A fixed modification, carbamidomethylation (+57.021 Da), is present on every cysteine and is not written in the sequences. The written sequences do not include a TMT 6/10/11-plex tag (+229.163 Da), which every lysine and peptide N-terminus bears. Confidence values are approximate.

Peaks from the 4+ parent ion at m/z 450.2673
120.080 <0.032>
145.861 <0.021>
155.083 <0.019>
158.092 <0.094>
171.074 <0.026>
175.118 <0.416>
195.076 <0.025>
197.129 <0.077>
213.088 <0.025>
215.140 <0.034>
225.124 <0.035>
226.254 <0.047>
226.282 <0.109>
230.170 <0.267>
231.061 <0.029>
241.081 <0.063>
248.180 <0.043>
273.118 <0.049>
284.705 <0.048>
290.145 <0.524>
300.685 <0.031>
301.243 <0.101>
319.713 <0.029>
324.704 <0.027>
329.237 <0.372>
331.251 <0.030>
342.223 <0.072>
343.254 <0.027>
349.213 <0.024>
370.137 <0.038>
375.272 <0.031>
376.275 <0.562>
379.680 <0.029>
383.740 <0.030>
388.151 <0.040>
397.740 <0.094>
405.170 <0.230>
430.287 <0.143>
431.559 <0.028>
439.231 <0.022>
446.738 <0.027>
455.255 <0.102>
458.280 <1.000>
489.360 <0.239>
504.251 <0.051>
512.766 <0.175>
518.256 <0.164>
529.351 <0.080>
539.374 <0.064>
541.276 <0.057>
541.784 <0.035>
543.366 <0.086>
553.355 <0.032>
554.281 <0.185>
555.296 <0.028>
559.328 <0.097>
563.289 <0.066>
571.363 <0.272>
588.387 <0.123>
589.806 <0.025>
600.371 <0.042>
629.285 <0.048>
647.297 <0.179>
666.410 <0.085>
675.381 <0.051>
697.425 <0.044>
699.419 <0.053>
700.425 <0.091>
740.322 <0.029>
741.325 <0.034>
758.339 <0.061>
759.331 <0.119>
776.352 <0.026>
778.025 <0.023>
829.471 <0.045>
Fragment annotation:
mz,ion
376.275,y1
489.360,y2
329.237,b1
529.351,b3
666.410,b4
397.740,b5^2+
455.255,b6^2+
512.766,b7^2+
563.289,b8^2+
324.704,b4-18^2+
446.738,b6-17^2+
504.251,b7-17^2+
554.281,b8-18^2+
589.806,b9-18^2+
301.243,a1
230.170,tag ion
Assignment: VLSHQDDTALLK
Est. probability: 99%
Alternatives: none
PTMs: only the fixed ones; Chemical formula: C74[13C]8H138N18[15N]2O24; Mass error: -0.1 ppm; Backbone bonds with an ion: 9 of 11; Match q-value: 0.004; Measured neutral mass: 1797.040 Da

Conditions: Sampled organism(s): Homo sapiens. Experimental condition: strain: SaOS-2; material: osteosarcoma cells; tmt mix: MST4 overexpression and empty vector control, three replicates each. Protease used: trypsin. The peptide ions were fragmented by HCD; the mass spectrometer was Orbitrap Fusion.